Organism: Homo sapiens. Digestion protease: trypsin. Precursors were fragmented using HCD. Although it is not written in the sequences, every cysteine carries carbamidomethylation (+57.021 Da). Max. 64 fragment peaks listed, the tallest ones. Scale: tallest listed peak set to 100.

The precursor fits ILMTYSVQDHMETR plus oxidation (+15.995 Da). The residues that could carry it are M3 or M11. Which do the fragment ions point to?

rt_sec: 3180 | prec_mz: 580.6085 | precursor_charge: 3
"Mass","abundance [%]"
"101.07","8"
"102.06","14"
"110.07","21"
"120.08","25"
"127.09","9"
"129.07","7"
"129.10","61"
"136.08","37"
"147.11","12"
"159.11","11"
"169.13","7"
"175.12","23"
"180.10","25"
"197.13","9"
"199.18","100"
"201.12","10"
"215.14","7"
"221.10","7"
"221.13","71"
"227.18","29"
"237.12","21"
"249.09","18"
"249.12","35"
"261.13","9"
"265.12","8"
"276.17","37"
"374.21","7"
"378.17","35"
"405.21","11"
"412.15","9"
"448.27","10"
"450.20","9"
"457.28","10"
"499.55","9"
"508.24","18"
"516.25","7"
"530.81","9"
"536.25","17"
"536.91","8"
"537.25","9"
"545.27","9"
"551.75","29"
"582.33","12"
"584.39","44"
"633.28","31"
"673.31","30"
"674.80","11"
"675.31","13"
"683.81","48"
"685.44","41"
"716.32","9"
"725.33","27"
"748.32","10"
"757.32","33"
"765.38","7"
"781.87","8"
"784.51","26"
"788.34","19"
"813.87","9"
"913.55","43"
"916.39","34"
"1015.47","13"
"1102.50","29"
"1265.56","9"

M3, not M11, is consistent with y_10++ at 633.28, y_11++ at 683.81 and y_7+ at 916.39. Site: M3. Peptide: ILM[Oxidation]TYSVQDHMETR.

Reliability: 99%
Peak labels:
101.07 → imm. Q
102.06 → imm. E
110.07 → imm. H
136.08 → imm. Y
175.12 → y_1+
199.18 → a_2+
221.10 → internal M[Oxidation]T-CO
227.18 → b_2+
237.12 → internal TY-CO
249.09 → internal M[Oxidation]T
261.13 → internal LM[Oxidation]
265.12 → internal TY
276.17 → y_2+
374.21 → b_3+
405.21 → y_3+
412.15 → internal M[Oxidation]TY
508.24 → y_8++
536.25 → y_4+
551.75 → y_9++
633.28 → y_10++
673.31 → y_5+
674.80 → y_11-H2O++
675.31 → y_11-H2O++ iso1
683.81 → y_11++
725.33 → y_12-CH4SO++
748.32 → y_12-H2O++
757.32 → y_12++
781.87 → y_13-CH4SO++
788.34 → y_6+
813.87 → y_13++
916.39 → y_7+
1015.47 → y_8+
1102.50 → y_9+
1265.56 → y_10+
Further peaks fit a co-eluting peptide: TFEVTPIRAK/2 at m/z 581.34, with y_1+ 147.11, b_2+ 249.12, b_3+ 378.17, y_5+ 584.39, y_6+ 685.44, y_7+ 784.51, y_8+ 913.55